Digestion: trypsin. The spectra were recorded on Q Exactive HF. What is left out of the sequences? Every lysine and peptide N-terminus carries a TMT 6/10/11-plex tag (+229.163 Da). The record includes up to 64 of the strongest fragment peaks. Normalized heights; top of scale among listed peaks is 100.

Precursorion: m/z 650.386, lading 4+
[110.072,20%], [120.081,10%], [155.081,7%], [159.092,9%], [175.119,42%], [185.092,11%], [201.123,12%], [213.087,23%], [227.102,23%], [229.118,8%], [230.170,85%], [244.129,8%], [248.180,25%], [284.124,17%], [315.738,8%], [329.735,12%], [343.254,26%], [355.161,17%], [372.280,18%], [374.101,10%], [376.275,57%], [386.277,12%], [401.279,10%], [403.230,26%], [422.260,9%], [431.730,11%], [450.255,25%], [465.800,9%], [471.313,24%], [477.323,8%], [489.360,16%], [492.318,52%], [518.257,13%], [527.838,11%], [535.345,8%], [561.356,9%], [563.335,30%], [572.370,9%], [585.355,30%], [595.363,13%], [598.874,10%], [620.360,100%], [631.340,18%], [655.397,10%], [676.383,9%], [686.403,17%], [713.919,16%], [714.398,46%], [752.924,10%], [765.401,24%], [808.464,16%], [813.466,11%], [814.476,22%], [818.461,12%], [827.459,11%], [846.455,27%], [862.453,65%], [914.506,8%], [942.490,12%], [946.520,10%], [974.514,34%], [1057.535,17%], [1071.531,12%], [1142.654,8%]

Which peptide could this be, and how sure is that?
AKLPDAAATELEELVGKR (confidence 0.99)

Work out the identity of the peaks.
y1 at 175.12 | intact tag at 230.17 | b2++ at 329.74 | b3++ at 386.28 | y5++ at 401.28 | y6++ at 465.80 | b5++ at 492.32 | b6++ at 527.84 | y3-NH3 at 572.37 | b8++ at 598.87 | b10++ at 713.92 | y13++ at 808.46 | y15++ at 914.51

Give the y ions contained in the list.
y1, y5, y6, y13 and y15.

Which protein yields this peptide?
Vitamin D-binding protein (GC, F6T0P6), residues 442 to 459.

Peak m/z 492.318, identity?
m/z 492.318 = b5++; the first 5 residues (AKLPD), charge 2+.

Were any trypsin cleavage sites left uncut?
The sequence shows 2: after K2 and K17.